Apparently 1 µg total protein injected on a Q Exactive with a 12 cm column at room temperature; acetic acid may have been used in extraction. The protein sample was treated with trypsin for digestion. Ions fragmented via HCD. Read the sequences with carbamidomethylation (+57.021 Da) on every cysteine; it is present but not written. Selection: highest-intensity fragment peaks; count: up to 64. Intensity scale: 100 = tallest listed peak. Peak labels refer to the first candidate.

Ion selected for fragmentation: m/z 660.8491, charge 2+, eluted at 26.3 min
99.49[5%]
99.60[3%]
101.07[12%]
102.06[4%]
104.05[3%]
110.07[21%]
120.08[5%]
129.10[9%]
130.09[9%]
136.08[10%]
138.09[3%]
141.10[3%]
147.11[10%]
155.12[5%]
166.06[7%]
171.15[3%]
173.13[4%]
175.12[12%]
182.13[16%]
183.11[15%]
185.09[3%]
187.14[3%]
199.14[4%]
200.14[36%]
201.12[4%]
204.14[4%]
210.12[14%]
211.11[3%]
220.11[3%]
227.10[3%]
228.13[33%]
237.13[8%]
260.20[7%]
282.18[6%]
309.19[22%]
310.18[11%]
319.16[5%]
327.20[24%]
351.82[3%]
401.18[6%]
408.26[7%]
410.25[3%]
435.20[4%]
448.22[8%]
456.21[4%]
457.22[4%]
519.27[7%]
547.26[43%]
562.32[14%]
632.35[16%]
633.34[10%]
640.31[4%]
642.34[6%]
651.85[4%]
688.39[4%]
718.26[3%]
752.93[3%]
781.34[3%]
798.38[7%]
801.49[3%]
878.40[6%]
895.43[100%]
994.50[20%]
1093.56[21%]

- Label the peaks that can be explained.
  175.12	y1
640.31	y5
798.38	y7
895.43	y8
448.22	y8 2+
994.50	y9
1093.56	y10
228.13	b2
327.20	b3
435.20	y3-NH3
878.40	y8-NH3
210.12	b2-H2O
211.11	b2-NH3
309.19	b3-H2O
310.18	b3-NH3
408.26	b4-H2O
101.07	a1
200.14	a2
651.85	prec-H2O 2+
171.15	int. VV-CO
199.14	int. VV
136.08	imm Y

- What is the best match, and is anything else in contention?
  QVVVPGTSTYNR
Match probability: 99%

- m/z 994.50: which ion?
  The ion y9 gives the peak at m/z 994.50; it corresponds to the last 9 residues (VPGTSTYNR), charge 1+.

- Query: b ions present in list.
  b2 and b3.

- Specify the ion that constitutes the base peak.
  The identity of the m/z 895.43 peak is y8: the last 8 residues (PGTSTYNR), charge 1+.